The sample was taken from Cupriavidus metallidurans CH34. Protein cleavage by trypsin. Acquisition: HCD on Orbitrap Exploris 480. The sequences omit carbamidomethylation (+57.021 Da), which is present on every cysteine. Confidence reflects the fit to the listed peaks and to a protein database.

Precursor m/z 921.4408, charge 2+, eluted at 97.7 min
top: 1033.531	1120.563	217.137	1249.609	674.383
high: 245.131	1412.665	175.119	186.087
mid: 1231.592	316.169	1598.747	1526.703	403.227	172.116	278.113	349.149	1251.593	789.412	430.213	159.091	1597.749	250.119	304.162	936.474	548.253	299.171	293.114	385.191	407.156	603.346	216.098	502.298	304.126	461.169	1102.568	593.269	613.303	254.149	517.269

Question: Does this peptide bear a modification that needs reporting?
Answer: No modification to report.

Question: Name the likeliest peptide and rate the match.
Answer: MLANYESPFDATVVER
P(correct): 99%
Close rivals: n/a

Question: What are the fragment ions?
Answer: 175.119 y1 | 186.087 int(AN) | 217.137 a2 | 245.131 b2 | 250.119 int(NY-CO) | 278.113 int(NY) | 293.114 int(YE) | 299.171 int(LAN) | 304.162 y2 | 316.169 b3 | 349.149 int(ANY) | 403.227 y3 | 407.156 int(NYE) | 430.213 b4 | 502.298 y4 | 517.269 y9++ | 593.269 b5 | 603.346 y5 | 674.383 y6 | 789.412 y7 | 936.474 y8 | 1033.531 y9 | 1120.563 y10 | 1231.592 y11-H2O | 1249.609 y11 | 1412.665 y12 | 1526.703 y13 | 1597.749 y14 | 1598.747 y14 isotope

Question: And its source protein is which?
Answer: Glutamyl-tRNA(Gln) amidotransferase subunit A (gatA, Q1LSE1), residues 96 to 111.

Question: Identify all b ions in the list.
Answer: b2, b3, b4 and b5.

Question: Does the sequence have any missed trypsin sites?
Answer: Missed cleavages: none.

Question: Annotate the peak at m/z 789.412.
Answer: What appears at m/z 789.412 is y7, namely the last 7 residues (DATVVER), charge 1+.